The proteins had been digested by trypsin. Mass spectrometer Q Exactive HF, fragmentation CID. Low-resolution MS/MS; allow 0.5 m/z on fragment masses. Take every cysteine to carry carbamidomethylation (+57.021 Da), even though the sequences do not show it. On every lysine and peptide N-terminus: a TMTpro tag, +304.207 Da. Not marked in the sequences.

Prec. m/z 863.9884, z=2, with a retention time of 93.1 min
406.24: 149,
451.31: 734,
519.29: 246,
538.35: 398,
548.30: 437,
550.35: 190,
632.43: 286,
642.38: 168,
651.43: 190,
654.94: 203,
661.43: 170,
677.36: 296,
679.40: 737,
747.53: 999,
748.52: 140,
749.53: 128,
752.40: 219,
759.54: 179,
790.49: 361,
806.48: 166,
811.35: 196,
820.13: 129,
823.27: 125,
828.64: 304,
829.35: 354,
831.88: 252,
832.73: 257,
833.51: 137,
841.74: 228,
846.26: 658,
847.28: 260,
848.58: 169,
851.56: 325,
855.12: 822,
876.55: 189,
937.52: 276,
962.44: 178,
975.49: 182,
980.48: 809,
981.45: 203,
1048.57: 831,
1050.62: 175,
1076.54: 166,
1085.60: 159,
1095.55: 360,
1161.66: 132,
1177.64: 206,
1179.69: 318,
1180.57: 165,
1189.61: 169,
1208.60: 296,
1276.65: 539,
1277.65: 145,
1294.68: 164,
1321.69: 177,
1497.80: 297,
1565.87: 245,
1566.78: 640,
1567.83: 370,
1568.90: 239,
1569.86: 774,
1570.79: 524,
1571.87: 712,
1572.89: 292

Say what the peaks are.
451.31 → y1
550.35 → y2
679.40 → y3
851.56 → y5
980.48 → y6
1095.55 → y7
548.30 → y7(2+)
1208.60 → y8
1321.69 → y9
406.24 → b1
519.29 → b2
632.43 → b3
747.53 → b4
876.55 → b5
1048.57 → b7
1177.64 → b8
1276.65 → b9
661.43 → y3-H2O or y9(2+)
855.12 → parent-H2O(2+)
748.52 → b4 M+1
981.45 → y6 M+1
1277.65 → b9 M+1

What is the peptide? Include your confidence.
TILDEGDEVK
Reliability: near certain
Close rivals: none found

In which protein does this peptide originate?
Protein Jade-3 (JADE3, Q92613), residues 348 to 357.

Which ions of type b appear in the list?
b1, b2, b3, b4, b5, b7, b8 and b9.